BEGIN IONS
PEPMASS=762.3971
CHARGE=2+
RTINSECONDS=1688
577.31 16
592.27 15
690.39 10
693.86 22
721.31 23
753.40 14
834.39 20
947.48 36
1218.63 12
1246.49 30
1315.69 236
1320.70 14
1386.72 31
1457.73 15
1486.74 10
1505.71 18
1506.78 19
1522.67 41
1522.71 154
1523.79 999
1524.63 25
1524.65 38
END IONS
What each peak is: y5 = 592.27, y6 = 721.31, y7 = 834.39, y8 = 947.48, y11 = 1218.63, y12 = 1315.69, y13 = 1386.72, y13++ = 693.86, b6 = 577.31, b7 = 690.39, p-H2O++ = 753.40, p = 1523.79
Ranked matches:
- HAPTGIIIENSESR: confident
Mods: none; Formula: C64H106N20O23; Calculated mass: 1522.7740 Da; Precursor error: +3.7 ppm; Share of listed intensity explained: 80%; Bond coverage: 7 of 13; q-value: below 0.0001; Protein match: Peptide chain release factor 2 (prfB, A0A3M7THS0); Residues: 259-272; Neutral mass: 1522.780 Da; Order taken from the database: T4-I6, N10-R14

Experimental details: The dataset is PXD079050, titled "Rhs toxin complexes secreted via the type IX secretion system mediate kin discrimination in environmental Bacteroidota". Sample: Chryseobacterium nematophagum. The study asks how Rhs toxin complexes (RtnA, RtnB, RtnC) of Chryseobacterium nematophagum are secreted and whether secretion depends on the type IX secretion system. Culture supernatant proteins (secretomes) from wild type and a T9SS mutant were compared by label-free proteomics, three replicates each. Conditions of this sample: material: culture supernatant (secreted proteins); time: overnight culture; extract: TCA precipitation. Peptides were produced with trypsin as the protease. Instrument = timsTOF HT.